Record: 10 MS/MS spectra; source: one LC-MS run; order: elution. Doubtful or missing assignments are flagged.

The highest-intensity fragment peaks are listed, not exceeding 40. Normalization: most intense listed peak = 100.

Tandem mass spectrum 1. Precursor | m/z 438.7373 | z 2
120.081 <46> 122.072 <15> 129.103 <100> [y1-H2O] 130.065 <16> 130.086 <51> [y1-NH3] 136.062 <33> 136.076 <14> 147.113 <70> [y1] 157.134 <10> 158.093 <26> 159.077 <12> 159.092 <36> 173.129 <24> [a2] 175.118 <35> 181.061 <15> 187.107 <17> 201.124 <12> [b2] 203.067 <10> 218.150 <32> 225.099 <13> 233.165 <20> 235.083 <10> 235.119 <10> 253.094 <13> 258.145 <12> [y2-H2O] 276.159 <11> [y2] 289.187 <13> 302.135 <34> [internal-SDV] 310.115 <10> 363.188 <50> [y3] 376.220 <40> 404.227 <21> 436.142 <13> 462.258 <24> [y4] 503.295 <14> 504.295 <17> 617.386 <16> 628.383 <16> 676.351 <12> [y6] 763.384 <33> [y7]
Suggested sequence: ISDVVSEK (high, 99%)
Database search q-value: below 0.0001

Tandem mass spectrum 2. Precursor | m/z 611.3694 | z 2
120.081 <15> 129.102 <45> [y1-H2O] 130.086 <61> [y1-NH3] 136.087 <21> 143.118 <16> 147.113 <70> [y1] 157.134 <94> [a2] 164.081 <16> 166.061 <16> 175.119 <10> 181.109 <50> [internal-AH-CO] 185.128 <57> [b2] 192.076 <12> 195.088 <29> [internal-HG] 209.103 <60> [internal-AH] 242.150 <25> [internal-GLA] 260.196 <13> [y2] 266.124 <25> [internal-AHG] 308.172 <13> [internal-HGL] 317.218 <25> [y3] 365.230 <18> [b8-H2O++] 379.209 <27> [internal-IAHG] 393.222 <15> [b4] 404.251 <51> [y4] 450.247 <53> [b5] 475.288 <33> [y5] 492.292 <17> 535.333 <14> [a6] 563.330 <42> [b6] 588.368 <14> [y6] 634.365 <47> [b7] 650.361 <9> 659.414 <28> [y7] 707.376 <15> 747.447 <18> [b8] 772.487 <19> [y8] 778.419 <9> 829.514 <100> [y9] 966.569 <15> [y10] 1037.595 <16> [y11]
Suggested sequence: AIAHGLAIASGIK (high, 99%)
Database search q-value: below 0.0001

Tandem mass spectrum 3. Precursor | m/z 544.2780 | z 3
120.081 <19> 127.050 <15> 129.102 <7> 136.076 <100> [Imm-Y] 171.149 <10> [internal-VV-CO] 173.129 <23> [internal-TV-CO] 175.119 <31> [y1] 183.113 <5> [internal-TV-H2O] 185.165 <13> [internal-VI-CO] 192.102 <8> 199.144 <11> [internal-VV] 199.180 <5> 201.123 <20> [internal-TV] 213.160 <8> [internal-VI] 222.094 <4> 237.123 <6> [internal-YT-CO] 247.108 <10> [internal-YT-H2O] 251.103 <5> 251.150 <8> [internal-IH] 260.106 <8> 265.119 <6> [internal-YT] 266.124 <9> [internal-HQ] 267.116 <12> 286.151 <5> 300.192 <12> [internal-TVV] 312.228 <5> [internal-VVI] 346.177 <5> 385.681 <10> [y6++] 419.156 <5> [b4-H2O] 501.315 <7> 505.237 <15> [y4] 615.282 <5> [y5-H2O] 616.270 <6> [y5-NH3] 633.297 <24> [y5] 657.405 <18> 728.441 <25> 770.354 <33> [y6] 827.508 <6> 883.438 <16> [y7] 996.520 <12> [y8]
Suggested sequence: GDYTVVIIHQTNDR (fairly high, 90%)
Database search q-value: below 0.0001
Likely interfering peptide: AGMVAGVIVNR [z=2] - 260.106 b3 | 501.315 y4 | 657.405 y6 | 728.441 y7 | 827.508 y8

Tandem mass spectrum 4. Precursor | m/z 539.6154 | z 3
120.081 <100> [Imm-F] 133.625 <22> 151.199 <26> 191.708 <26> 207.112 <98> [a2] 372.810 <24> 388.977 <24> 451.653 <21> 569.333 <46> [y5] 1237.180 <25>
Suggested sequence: SFSELFLSHPPLDK (low, 60%) / other (low, 40%)

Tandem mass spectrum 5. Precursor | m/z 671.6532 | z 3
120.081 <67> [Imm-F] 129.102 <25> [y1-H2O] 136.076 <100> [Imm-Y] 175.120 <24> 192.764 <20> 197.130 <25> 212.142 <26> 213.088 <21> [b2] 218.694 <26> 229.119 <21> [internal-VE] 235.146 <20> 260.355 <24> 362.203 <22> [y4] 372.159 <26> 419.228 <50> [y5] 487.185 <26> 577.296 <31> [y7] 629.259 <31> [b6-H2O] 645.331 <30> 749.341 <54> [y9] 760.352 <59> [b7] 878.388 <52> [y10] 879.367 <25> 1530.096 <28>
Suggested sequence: DPAFSELYLVEGDSAGGSAK (fairly high, 90%)
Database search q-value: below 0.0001

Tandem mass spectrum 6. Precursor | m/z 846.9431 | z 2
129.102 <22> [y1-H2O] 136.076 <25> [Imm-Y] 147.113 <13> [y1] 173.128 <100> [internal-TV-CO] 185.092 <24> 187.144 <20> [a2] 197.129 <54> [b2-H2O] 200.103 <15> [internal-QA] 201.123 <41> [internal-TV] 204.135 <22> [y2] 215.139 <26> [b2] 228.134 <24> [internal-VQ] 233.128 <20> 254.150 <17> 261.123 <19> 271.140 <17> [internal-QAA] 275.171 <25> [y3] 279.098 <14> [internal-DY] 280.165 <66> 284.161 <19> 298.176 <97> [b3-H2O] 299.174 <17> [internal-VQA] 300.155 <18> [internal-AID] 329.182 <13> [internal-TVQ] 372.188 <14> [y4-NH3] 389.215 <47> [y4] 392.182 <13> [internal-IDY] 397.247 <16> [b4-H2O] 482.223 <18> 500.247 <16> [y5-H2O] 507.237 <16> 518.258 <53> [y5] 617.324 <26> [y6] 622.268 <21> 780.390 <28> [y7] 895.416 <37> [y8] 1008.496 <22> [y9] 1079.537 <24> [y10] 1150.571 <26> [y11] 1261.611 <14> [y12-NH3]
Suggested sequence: ITTVQAAIDYVENAGK (high, 99%)
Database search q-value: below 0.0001

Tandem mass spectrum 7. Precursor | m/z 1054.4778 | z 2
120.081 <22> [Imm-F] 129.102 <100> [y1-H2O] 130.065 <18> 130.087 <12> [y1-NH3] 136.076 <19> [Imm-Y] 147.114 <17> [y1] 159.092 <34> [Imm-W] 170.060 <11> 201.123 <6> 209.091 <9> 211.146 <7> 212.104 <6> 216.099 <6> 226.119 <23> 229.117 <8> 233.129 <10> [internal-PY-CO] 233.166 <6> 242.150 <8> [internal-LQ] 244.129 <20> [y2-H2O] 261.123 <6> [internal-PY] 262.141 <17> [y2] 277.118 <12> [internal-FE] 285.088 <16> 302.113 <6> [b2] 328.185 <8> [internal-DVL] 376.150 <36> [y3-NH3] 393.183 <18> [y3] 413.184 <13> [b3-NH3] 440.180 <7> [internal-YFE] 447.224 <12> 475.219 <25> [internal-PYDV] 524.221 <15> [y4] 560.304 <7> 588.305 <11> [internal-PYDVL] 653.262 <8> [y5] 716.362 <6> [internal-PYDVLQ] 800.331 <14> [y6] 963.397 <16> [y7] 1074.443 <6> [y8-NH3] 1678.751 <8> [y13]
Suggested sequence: WDKPYDVLQYFEMMDK (high, 99%)
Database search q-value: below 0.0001

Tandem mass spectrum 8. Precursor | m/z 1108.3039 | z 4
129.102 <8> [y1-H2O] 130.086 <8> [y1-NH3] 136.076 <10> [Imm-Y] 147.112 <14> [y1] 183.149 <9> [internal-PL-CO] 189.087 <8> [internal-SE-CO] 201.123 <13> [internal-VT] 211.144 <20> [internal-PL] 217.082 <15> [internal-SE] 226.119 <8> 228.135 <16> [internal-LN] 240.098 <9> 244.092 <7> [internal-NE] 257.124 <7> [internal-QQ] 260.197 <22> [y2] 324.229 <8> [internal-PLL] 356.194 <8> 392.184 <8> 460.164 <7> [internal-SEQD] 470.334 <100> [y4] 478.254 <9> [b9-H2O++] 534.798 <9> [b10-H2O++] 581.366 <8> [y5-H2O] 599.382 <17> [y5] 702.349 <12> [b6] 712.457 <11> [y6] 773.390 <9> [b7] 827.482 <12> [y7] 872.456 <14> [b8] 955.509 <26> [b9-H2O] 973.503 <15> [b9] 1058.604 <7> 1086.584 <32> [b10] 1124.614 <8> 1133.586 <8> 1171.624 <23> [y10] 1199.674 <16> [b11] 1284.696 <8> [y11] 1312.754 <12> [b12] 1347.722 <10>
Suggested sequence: YRPVADAVTILLSEDDLNNEQQNSISEMISEQDIEPLLK (fairly high, 90%)
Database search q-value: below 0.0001

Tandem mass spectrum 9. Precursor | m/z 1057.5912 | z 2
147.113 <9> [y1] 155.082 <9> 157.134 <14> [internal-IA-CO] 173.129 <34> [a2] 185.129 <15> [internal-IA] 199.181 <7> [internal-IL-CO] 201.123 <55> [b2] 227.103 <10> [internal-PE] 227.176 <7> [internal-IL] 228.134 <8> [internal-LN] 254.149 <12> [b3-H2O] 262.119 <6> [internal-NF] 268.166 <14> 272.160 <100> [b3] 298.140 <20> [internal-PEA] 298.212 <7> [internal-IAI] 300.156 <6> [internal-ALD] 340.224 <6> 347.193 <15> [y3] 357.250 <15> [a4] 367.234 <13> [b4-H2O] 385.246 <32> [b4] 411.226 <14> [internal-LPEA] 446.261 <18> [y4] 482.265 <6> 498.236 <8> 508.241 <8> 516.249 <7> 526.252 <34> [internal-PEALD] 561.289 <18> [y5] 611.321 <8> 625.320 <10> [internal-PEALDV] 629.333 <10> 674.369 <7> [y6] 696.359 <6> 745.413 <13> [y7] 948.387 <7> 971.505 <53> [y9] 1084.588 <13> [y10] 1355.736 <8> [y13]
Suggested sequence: SIAILNFGTLLPEALDVAEK (high, 99%)
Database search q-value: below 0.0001

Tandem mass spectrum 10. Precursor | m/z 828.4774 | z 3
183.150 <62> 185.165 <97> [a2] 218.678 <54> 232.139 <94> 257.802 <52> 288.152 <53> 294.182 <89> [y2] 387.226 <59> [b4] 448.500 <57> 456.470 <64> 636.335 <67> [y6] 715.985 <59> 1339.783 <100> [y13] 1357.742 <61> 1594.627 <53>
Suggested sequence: IVSSLVADVIM[+15.9949]PPLGLLIGGIDFK (low, 60%) / other (low, 40%)

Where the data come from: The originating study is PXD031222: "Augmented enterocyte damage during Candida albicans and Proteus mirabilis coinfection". Species listed for the study: Candida albicans and Proteus mirabilis HI4320. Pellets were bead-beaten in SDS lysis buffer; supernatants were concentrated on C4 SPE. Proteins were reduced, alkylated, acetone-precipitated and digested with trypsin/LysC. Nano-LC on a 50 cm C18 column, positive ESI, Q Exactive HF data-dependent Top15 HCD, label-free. Experimental condition: strain: HI4320; medium: KBM cell culture medium; treatment: none (unconditioned medium); time: 5 h. The digest was prepared with trypsin. The instrument in this experiment was Q Exactive HF.